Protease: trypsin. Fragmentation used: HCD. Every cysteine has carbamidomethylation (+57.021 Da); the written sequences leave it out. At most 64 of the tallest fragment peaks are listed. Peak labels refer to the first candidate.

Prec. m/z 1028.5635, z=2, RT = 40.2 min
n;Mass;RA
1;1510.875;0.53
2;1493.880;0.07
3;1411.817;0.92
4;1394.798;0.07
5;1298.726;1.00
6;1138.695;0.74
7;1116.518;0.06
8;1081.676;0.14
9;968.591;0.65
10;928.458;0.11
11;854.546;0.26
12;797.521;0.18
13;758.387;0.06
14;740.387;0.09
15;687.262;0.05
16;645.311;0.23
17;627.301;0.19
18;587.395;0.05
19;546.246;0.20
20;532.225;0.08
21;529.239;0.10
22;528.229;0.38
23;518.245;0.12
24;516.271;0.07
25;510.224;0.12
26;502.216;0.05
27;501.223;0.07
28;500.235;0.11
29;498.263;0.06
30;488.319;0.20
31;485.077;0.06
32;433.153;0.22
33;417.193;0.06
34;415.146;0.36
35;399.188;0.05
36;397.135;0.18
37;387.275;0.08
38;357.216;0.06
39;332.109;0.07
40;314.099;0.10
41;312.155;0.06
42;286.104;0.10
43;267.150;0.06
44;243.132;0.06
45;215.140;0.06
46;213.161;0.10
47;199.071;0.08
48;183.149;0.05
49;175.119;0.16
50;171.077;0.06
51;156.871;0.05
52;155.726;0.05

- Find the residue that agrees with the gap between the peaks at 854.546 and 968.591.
  Difference 114.045, in line with asparagine (N) (residue mass 114.043).

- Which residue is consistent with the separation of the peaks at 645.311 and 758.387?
  Subtraction gives 113.076, which matches the residue mass of leucine or isoleucine (L/I) (113.084).

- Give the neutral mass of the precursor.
  Multiplying (m/z − 1.00728) by 2 gives a neutral mass of 2055.112 Da.

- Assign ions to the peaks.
  y1 (175.12) | y3 (387.28) | y4 (488.32) | y5 (587.40) | y7 (797.52) | y8 (854.55) | y9 (968.59) | y10 (1081.68) | y11 (1138.70) | y12 (1298.73) | y13 (1411.82) | y14 (1510.88) | b3 (332.11) | b4 (433.15) | b5 (546.25) | b6 (645.31) | b7 (758.39) | y13-NH3 (1394.80) | b2-H2O (199.07) | b3-H2O (314.10) | b4-H2O (415.15) | b5-H2O (528.23) | b6-H2O (627.30) | b7-H2O (740.39) | a5 (518.25) | int. IV (213.16) | int. TI (215.14)

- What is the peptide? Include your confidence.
  ESDTIVLCGINGPIVTVIR
ID confidence: 99%
Next best: none close

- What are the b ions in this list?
  b3, b4, b5, b6 and b7.